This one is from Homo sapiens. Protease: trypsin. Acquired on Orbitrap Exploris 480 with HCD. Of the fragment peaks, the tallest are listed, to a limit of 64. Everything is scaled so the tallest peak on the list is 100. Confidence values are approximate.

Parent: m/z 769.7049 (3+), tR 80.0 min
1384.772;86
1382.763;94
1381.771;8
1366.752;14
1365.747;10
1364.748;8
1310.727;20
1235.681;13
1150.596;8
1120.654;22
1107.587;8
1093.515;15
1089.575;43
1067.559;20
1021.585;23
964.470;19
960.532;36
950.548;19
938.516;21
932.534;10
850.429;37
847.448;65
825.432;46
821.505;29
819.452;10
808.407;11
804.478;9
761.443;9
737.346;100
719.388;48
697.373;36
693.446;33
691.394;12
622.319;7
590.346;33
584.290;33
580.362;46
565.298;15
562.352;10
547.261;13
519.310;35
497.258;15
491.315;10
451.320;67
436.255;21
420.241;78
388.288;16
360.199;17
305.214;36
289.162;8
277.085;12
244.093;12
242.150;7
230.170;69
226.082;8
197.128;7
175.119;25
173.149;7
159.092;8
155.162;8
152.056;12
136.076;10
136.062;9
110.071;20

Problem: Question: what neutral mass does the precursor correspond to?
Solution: 2306.093 Da, from (m/z − 1.00728) × 3.

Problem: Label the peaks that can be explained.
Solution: 175.12 is y1 +R | 289.16 is y2 +N | 360.20 is y3 +A | 497.26 is y4 +H | 584.29 is y5 +S | 697.37 is y6 +L | 825.43 is y7 +Q | 938.52 is y8 +I | 1067.56 is y9 +E | 436.26 is b1 +[TMTpro]-M | 565.30 is b2 +E | 622.32 is b3 +G | 737.35 is b4 +D | 850.43 is b5 +L | 964.47 is b6 +N | 1093.52 is b7 +E | 808.41 is y7-NH3 | 1150.60 is y10-CH4SO | 110.07 is imm. H | 305.21 is intact tag

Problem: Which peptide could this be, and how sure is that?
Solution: [TMTpro]-MEGDLNEM[Oxidation]EIQLSHANR (confident)
Likely interfering peptide: [TMTpro]-DVAEQLEK[TMTpro] (2+, m/z 770.45): 451.32 is y1 | 519.31 is b2 | 580.36 is y2 | 590.35 is b3 | 693.45 is y3 | 719.39 is b4 | 821.51 is y4 | 847.45 is b5 | 950.55 is y5 | 960.53 is b6 | 1021.59 is y6 | 1089.58 is b7 | 1120.65 is y7